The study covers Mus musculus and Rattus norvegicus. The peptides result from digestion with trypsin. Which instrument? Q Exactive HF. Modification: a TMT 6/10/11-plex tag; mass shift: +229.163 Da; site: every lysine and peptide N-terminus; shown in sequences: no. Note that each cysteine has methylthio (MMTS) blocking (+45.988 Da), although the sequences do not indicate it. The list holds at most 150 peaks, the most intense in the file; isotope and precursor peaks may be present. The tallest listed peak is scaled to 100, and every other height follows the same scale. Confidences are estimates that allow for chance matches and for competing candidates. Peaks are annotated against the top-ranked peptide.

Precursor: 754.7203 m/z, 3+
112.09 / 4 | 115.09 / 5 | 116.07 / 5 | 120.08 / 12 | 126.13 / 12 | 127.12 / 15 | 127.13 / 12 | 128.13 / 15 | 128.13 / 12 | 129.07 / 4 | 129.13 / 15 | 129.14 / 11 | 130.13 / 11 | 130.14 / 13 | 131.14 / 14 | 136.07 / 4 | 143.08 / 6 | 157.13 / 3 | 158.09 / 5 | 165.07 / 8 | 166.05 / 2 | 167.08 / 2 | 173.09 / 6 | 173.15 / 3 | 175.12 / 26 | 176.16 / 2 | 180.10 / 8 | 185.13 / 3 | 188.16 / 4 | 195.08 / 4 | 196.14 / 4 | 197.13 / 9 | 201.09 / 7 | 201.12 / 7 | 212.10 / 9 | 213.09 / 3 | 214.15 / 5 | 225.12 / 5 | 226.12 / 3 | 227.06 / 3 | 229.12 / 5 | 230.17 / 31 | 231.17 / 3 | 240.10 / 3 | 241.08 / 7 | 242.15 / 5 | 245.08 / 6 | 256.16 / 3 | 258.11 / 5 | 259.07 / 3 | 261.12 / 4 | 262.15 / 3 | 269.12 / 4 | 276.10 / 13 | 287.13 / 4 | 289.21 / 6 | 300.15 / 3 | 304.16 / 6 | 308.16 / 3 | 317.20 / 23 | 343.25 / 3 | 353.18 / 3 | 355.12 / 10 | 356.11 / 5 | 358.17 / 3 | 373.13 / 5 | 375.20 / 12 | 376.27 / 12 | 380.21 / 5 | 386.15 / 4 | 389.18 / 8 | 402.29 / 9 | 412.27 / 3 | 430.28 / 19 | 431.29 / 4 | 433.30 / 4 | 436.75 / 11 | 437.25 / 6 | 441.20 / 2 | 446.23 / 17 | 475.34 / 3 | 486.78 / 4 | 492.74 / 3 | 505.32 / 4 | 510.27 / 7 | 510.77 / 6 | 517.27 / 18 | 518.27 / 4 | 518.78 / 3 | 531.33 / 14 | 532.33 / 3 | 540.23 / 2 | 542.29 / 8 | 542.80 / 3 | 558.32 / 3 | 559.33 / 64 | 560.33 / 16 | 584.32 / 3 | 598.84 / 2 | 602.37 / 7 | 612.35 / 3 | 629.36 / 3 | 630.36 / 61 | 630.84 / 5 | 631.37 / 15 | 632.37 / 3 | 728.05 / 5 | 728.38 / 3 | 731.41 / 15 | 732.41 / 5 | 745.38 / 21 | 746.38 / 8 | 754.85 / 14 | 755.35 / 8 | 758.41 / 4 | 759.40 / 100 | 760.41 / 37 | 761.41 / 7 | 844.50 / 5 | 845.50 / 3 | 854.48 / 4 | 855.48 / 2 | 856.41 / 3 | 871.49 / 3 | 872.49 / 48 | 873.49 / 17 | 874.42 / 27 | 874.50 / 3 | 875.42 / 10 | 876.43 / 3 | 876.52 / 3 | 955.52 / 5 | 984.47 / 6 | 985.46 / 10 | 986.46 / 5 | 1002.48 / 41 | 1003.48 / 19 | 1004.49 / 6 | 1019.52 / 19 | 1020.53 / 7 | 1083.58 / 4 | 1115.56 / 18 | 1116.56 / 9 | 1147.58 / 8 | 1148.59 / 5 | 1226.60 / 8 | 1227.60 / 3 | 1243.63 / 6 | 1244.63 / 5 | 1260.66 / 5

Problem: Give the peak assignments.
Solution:
175.12 → y1+ +R
304.16 → y2+ +E
375.20 → y3+ +A
446.23 → y4+ +A
517.27 → y5+ +A
745.38 → y7+ +DL
874.42 → y8+ +E
1002.48 → y9+ +Q
1115.56 → y10+ +L
1243.63 → y11+ +Q
317.20 → b1+ +S
430.28 → b2+ +L
559.33 → b3+ +E
630.36 → b4+ +A
759.40 → b5+ +E
872.49 → b6+ +L
1019.52 → b7+ +M[Oxidation]
1147.58 → b8+ +Q
1260.66 → b9+ +L
158.09 → y1-NH3+
287.13 → y2-NH3+
358.17 → y3-NH3+
856.41 → y8-H2O+
984.47 → y9-H2O+
985.46 → y9-NH3+
492.74 → y9-H2O++
1226.60 → y11-NH3+
412.27 → b2-H2O+
612.35 → b4-H2O+
854.48 → b6-H2O+
955.52 → b7-CH4SO+
1083.58 → b8-CH4SO+
289.21 → a1+
402.29 → a2+
531.33 → a3+
602.37 → a4+
731.41 → a5+
844.50 → a6+
115.09 → int(AA-CO)
143.08 → int(AA)
157.13 → int(LA-CO)
173.09 → int(EA-CO)
185.13 → int(LA)
201.09 → int(EA)
201.12 → int(DL-CO)
214.15 → int(QL-CO)
227.06 → int(ED-H2O)
229.12 → int(DL)
240.10 → int(QE-H2O)
242.15 → int(QL)
245.08 → int(ED)
256.16 → int(LAA)
258.11 → int(QE)
261.12 → int(LM[Oxidation])
276.10 → int(M[Oxidation]Q)
300.15 → int(DLA)
355.12 → int(QED-H2O)
373.13 → int(QED)
389.18 → int(LM[Oxidation]Q)
112.09 → Imm-R-NH3
230.17 → tag ion
126.13 → tag reporter
127.12 → tag reporter
127.13 → tag reporter
128.13 → tag reporter
128.13 → tag reporter
129.13 → tag reporter
129.14 → tag reporter
130.13 → tag reporter
130.14 → tag reporter
131.14 → tag reporter
231.17 → tag ion M+1
431.29 → b2+ M+1
518.27 → y5+ M+1
532.33 → a3+ M+1
560.33 → b3+ M+1
631.37 → b4+ M+1
632.37 → b4+ M+2
732.41 → a5+ M+1
746.38 → y7+ M+1
760.41 → b5+ M+1
761.41 → b5+ M+2
845.50 → a6+ M+1
855.48 → b6-H2O+ M+1
873.49 → b6+ M+1
874.50 → b6+ M+2
875.42 → y8+ M+1
876.43 → y8+ M+2
986.46 → y9-NH3+ M+1
1003.48 → y9+ M+1
1004.49 → y9+ M+2
1020.53 → b7+ M+1
1116.56 → y10+ M+1
1148.59 → b8+ M+1
1227.60 → y11-NH3+ M+1
1244.63 → y11+ M+1

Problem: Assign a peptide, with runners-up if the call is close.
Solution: SLEAELM[Oxidation]QLQEDLAAAER
Probability: 99%
Next best: none in contention

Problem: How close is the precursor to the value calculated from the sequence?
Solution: Taking 754.7210 as the calculated m/z, the error equals -0.9 ppm.